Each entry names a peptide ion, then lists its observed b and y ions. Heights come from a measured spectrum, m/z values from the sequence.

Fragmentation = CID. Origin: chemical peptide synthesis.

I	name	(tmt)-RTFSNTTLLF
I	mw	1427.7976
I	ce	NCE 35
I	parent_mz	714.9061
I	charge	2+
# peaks
575.825 1.000 (b8 2+)
632.367 0.840 (b9 2+)
519.282 0.330 (b7 2+)
1150.642 0.140 (b8)
1037.558 0.080 (b7)
493.302 0.060 (y4)
279.170 0.040 (y2)
634.387 0.040 (b3)
487.319 0.030 (b2)
468.759 0.020 (b6 2+)
835.462 0.020 (b5)
936.510 0.020 (b6)
1263.726 0.020 (b9)
386.271 0.010 (b1)
418.235 0.010 (b5 2+)
594.350 0.010 (y5)

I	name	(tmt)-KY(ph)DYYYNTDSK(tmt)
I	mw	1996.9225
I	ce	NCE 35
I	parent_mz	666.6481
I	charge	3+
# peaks
603.260 1.000 (b6 2+)
710.805 0.530 (b8 2+)
768.318 0.450 (b9 2+)
1042.448 0.450 (b5)
578.335 0.430 (y3)
463.308 0.400 (y2)
478.748 0.290 (y6 2+)
811.834 0.290 (b10 2+)
376.276 0.270 (y1)
679.382 0.250 (y4)
793.425 0.250 (y5)
521.728 0.210 (b5 2+)
560.280 0.180 (y7 2+)
879.385 0.170 (b4)
1205.512 0.160 (b6)
660.281 0.150 (b7 2+)
397.216 0.080 (y5 2+)
956.489 0.080 (y6)
641.811 0.070 (y8 2+)
601.295 0.060 (b2)
716.322 0.050 (b3)
358.265 0.030 (b1)
358.665 0.030 (b3 2+)
340.195 0.020 (y4 2+)
440.196 0.020 (b4 2+)
699.325 0.020 (y9 2+)
301.151 0.010 (b2 2+)

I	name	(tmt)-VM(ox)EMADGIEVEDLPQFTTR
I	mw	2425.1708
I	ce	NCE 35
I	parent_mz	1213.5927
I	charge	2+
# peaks
862.478 1.000 (y7)
1504.764 0.710 (y13)
922.421 0.400 (b6)
1564.707 0.350 (b12)
749.394 0.240 (y6)
977.505 0.160 (y8)
1334.659 0.140 (y11)
1092.527 0.110 (b8)
1106.548 0.090 (y9)
1677.791 0.090 (b13)
1619.791 0.060 (y14)
1690.828 0.060 (y15)
979.443 0.050 (b7)
1320.638 0.050 (b10)
1449.680 0.050 (b11)
605.317 0.040 (b3)
736.357 0.040 (b4)
807.394 0.040 (b5)
1221.569 0.040 (b9)
1821.869 0.040 (y16)
1049.477 0.030 (y18 2+)
1447.743 0.030 (y12)
524.283 0.020 (y4)
975.959 0.020 (y17 2+)
1950.911 0.020 (y17)
476.274 0.010 (b2)
652.341 0.010 (y5)
810.399 0.010 (y14 2+)

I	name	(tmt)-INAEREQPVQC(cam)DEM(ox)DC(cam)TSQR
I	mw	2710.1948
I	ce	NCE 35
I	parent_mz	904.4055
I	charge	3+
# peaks
835.412 1.000 (b12 2+)
651.288 0.438 (y5)
1030.964 0.375 (b15 2+)
633.854 0.125 (b9 2+)
777.898 0.125 (b11 2+)
1042.393 0.125 (y8)
535.793 0.062 (b7 2+)
657.377 0.062 (b4)
697.883 0.062 (b10 2+)
766.315 0.062 (y6)
885.348 0.062 (y14 2+)
1027.920 0.062 (y16 2+)

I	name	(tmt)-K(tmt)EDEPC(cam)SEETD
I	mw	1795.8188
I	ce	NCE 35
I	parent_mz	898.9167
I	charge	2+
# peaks
831.498 1.000 (b3)
781.874 0.850 (b9 2+)
832.398 0.580 (b10 2+)
717.353 0.440 (b8 2+)
960.540 0.300 (b4)
837.293 0.250 (y7)
609.315 0.130 (b6 2+)
966.336 0.130 (y8)
652.831 0.100 (b7 2+)
716.471 0.100 (b2)
587.428 0.080 (b1)
529.300 0.030 (b5 2+)
1217.624 0.020 (b6)
1304.656 0.020 (b7)
1433.698 0.020 (b8)
580.210 0.010 (y5)
740.240 0.010 (y6)
1562.741 0.010 (b9)

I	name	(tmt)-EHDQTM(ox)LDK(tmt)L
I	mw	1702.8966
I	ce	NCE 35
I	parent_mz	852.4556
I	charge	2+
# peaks
489.360 1.000 (y2)
611.299 1.000 (b3)
1215.551 0.545 (b8)
1093.612 0.364 (y7)
359.213 0.182 (b1)
786.908 0.182 (b9 2+)
496.272 0.091 (b2)
673.353 0.091 (y9 2+)
739.357 0.091 (b4)
1345.698 0.091 (y9)

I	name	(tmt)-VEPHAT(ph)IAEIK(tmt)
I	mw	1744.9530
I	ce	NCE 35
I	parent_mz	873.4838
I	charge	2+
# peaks
685.850 1.000 (b10 2+)
376.276 0.790 (y1)
802.524 0.760 (y5)
458.281 0.710 (b2)
401.765 0.550 (y5 2+)
689.440 0.370 (y4)
1288.686 0.370 (y9)
489.360 0.350 (y2)
763.430 0.300 (b5)
1128.565 0.260 (b8)
1191.634 0.240 (y8)
644.847 0.210 (y9 2+)
1370.692 0.200 (b10)
692.393 0.190 (b4)
618.402 0.180 (y3)
329.239 0.170 (b1)
1257.608 0.120 (b9)
555.334 0.100 (b3)
472.726 0.090 (b6 2+)
492.272 0.090 (y6 2+)
983.538 0.090 (y6)
596.320 0.080 (y8 2+)
629.308 0.080 (b9 2+)
709.368 0.070 (y10 2+)
944.444 0.050 (b6)
529.268 0.040 (b7 2+)
1054.575 0.040 (y7)
1057.528 0.040 (b7)
1417.729 0.040 (y10)
382.219 0.030 (b5 2+)
564.786 0.030 (b8 2+)